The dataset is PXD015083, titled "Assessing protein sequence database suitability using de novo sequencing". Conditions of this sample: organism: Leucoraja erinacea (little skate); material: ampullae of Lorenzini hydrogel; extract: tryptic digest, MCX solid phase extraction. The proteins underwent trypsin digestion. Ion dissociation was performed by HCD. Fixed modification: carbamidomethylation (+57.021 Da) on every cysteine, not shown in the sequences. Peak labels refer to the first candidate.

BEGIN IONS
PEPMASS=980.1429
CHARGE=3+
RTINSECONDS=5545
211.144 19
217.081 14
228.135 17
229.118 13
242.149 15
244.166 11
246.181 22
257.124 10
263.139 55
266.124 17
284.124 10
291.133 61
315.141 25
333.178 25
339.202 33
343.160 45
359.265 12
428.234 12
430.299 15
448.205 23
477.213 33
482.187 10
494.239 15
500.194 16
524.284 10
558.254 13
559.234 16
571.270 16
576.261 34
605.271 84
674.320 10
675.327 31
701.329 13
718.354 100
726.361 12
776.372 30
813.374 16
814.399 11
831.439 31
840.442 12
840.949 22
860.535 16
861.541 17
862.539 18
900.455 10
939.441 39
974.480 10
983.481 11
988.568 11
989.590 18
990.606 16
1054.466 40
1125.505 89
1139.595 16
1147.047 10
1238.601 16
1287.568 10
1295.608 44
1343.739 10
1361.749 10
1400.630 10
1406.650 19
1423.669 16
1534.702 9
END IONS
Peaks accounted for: {"y3": 333.18, "y4": 448.21, "y5": 576.26, "y6": 675.33, "y7": 776.37, "y8": 939.44, "y9": 1054.47, "y10": 1125.51, "y12": 1295.61, "y13": 1423.67, "b2": 291.13, "b3": 477.21, "b4": 605.27, "b5": 718.35, "b6": 831.44, "y5-H2O": 558.25, "y5-NH3": 559.23, "y13-NH3": 1406.65, "y14-NH3": 1534.70, "b5-NH3": 701.33, "b7-H2O": 900.46, "a2": 263.14, "int(PL)": 211.14, "int(VQ)": 228.14, "int(QL)": 242.15, "int(QQ)": 257.12, "int(PLQ)": 339.20, "int(VQD)": 343.16, "int(PLQQG)": 524.28}
Putative peptide: (+26)-TYWQLLSGSDPLQQGIADYTVQDGEK (strong)
Modified residues: an acetaldehyde adduct on the N-terminus; Calculated monoisotopic mass: 2937.4032 Da; From protein: Transcobalamin 1 (TCN1, A0A0B4UD87); Order not shown by the fragments: T1-Y2, S7-Q13, G15-I16, G24-K26